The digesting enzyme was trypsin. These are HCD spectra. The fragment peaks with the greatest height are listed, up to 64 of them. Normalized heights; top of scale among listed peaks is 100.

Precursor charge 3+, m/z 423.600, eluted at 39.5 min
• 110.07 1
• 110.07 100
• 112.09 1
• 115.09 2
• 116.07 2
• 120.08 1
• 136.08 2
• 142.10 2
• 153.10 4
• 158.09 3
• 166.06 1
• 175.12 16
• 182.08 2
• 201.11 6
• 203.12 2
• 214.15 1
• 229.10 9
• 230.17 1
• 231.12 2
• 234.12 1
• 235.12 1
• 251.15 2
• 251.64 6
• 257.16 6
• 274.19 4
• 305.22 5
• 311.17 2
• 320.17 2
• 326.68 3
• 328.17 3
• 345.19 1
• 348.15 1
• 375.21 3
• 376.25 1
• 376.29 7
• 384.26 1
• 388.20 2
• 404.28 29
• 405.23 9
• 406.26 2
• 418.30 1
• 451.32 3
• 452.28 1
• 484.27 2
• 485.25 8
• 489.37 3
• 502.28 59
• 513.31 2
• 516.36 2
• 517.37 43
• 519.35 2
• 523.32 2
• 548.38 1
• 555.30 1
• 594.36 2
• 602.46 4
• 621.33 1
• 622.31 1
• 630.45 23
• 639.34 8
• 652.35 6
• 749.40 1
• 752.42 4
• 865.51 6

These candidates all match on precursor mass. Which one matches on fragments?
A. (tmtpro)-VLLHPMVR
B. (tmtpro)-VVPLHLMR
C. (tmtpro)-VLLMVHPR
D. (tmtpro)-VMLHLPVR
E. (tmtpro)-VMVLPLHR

Option A. For the b and y ions, the match counts are 13 for A, 3 for B, 8 for C, 4 for D and 3 for E.

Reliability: 0.99
Ions assigned:
ion	m/z
imm(H)	110.07
imm(R-17)	112.09
y_1-17	158.09
y_1	175.12
int PM-28	201.11
int MV-28	203.12
int PM	229.10
int MV	231.12
int HP	235.12
int LH	251.15
y_4(2+)	251.64
y_2-17	257.16
y_2	274.19
whole tag	305.22
y_5(2+)	320.17
int PMV	328.17
a_1	376.29
b_4(2+)	384.26
y_3-17	388.20
b_1	404.28
y_3	405.23
y_4-17	485.25
a_2	489.37
y_4	502.28
b_2	517.37
a_3	602.46
y_5-17	622.31
b_3	630.45
y_5	639.34
y_6	752.42
y_7	865.51